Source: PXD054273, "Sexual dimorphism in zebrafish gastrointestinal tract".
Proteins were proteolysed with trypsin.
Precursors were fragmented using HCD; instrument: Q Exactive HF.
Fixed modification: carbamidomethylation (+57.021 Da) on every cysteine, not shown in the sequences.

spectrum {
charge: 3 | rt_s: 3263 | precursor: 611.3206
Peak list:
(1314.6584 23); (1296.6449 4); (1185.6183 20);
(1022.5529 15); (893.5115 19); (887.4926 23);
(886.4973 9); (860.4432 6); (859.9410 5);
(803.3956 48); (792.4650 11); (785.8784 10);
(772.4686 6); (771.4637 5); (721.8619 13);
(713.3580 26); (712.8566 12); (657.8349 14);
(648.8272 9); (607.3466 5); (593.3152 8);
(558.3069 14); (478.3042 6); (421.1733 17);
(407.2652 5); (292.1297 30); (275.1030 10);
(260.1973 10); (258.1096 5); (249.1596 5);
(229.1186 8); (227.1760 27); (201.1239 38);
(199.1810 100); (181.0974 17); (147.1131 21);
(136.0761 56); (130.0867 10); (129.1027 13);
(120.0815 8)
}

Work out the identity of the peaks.
y1 147.1131
y2 260.1973
y3 407.2652
y4 478.3042
y5 607.3466
y7 792.4650
y8 893.5115
y9 1022.5529
y10 1185.6183
y10^2+ 593.3152
y11 1314.6584
y11^2+ 657.8349
y12^2+ 721.8619
y13^2+ 803.3956
y14^2+ 859.9410
b2 227.1760
y1-H2O 129.1027
y1-NH3 130.0867
y11-H2O 1296.6449
y11-H2O^2+ 648.8272
y12-H2O^2+ 712.8566
a2 199.1810
internal-QE 258.1096
internal-YQ 292.1297
internal-YQE 421.1733
Imm-F 120.0815
Imm-Y 136.0761
y14^2+ iso1 860.4432

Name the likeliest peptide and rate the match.
  LIYQEYETGKEAFIK (99%)

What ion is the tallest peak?
m/z 199.1810 is labelled a2, which refers to the first 2 residues (LI), charge 1+, minus CO.

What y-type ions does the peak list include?
y1, y2, y3, y4, y5, y7, y8, y9, y10, y11, y12, y13 and y14.

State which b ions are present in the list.
b2.